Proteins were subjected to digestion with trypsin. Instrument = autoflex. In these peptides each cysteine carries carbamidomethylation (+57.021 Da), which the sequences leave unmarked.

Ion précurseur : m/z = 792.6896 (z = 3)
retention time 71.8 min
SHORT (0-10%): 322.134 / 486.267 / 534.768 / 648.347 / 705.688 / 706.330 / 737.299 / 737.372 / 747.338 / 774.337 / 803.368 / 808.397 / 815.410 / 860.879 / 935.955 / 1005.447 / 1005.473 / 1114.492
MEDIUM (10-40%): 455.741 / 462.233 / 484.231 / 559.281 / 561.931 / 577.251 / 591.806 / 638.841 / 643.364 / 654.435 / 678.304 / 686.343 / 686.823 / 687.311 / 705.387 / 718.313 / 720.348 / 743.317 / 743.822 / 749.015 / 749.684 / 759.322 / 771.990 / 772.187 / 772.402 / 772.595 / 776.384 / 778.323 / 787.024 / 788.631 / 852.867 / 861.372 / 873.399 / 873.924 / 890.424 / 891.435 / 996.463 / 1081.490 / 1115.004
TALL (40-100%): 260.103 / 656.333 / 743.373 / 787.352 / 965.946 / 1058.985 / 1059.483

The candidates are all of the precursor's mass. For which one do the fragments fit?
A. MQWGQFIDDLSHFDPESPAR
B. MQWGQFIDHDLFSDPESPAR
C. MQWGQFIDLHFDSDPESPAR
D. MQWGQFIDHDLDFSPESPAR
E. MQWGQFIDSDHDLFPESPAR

D
Looking at matched b and y ions, we get 10 for A, 11 for B, 10 for C, 13 for D and 10 for E.

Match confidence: 99%
Explained peaks: b2 (260.103) | y5 (559.281) | y6 (656.333) | y18+++ (706.330) | y7 (743.373) | b12++ (743.822) | y19+++ (749.015) | b6 (778.323) | p-NH3+++ (787.024) | p-NH3+++ isotope (787.352) | b14++ (860.879) | y15++ (873.399) | y8 (890.424) | b7 (891.435) | y17++ (965.946) | y9 (1005.473) | y18++ (1058.985) | y18++ isotope (1059.483) | y19-NH3++ (1114.492)